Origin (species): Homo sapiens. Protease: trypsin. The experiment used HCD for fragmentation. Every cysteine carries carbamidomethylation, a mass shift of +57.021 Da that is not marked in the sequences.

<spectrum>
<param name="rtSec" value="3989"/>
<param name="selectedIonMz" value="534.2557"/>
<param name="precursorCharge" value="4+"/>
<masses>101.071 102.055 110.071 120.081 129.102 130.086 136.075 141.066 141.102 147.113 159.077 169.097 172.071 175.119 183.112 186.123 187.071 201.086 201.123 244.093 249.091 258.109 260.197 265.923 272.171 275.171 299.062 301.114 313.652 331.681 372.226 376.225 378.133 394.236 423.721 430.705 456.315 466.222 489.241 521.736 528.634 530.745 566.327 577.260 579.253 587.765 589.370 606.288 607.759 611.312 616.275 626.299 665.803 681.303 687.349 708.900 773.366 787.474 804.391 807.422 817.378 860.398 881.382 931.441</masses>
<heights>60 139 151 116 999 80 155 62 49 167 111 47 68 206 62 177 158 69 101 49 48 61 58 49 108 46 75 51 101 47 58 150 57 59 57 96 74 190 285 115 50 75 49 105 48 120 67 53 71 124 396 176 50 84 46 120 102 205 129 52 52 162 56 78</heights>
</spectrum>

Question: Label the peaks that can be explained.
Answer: immonium Q 101.071; immonium E 102.055; immonium H 110.071; immonium F 120.081; y1 175.119; b2-NH3 183.112; int GNE 301.114; y5(2+) 313.652; int TM(ox)E 378.133; y7(2+) 430.705; y8(2+) 466.222; y4 489.241; y9-H2O(2+) 521.736; y9(2+) 530.745; b5 577.260; y10-NH3(2+) 579.253; y10(2+) 587.765; y11-NH3(2+) 607.759; y11(2+) 616.275; y5 626.299; y12(2+) 665.803; y6 773.366; b7 804.391; y7 860.398; y8 931.441

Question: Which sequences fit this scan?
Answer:
1. AKTM(ox)ELNVGNEASFHGQER: 99%

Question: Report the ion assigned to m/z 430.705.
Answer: m/z 430.705: y7(2+), the last 7 residues (SFHGQER), charge 2+.